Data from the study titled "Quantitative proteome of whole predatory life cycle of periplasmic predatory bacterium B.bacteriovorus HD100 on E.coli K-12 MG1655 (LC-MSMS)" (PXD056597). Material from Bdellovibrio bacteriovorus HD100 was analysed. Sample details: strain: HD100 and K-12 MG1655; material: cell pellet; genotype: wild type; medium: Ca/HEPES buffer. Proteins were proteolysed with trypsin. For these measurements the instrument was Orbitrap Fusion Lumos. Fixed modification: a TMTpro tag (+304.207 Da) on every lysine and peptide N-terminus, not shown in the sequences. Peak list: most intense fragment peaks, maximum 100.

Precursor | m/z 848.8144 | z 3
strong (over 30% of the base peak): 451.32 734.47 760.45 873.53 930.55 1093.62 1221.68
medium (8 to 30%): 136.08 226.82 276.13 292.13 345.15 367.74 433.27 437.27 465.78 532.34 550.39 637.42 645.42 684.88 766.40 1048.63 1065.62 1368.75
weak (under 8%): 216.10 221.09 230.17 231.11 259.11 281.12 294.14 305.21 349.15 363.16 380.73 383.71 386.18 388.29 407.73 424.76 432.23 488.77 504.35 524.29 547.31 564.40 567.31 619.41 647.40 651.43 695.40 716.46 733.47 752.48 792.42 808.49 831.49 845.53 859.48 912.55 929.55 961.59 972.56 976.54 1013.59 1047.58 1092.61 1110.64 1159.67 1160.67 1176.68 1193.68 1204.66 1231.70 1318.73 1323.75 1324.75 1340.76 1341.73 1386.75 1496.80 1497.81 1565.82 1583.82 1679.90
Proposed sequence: QVLDLGYQFQSINPSVK 0.99
PTMs: only the fixed ones
Calculated monoisotopic mass: 2543.4245 Da
Backbone bonds with an ion: 16 of 16
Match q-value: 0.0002
Neutral mass: 2543.421 Da
Residues the ladder does not order: none
Annotation:
  136.08 immonium Y
  216.10 int(QS)
  221.09 int(GY)
  276.13 int(QF)
  292.13 int(YQ)
  305.21 cleaved tag
  345.15 int(FQS-H2O)
  349.15 int(GYQ)
  363.16 int(FQS)
  367.74 y4²⁺
  424.76 y5²⁺
  433.27 b1
  451.32 y1
  504.35 a2
  532.34 b2
  550.39 y2
  619.41 y3-H2O
  637.42 y3
  645.42 b3
  716.46 y4-H2O
  734.47 y4
  760.45 b4
  831.49 y5-NH3
  845.53 a5
  873.53 b5
  912.55 b6-H2O
  930.55 b6
  961.59 y6
  1047.58 y16-H2O²⁺
  1048.63 y7
  1065.62 a7
  1093.62 b7
  1176.68 y8
  1193.68 a8
  1204.66 b8-NH3
  1221.68 b8
  1323.75 y9
  1340.76 a9
  1368.75 b9
  1496.80 b10
  1497.81 b10 13C
  1565.82 b11-H2O
  1583.82 b11
  1679.90 b12-NH3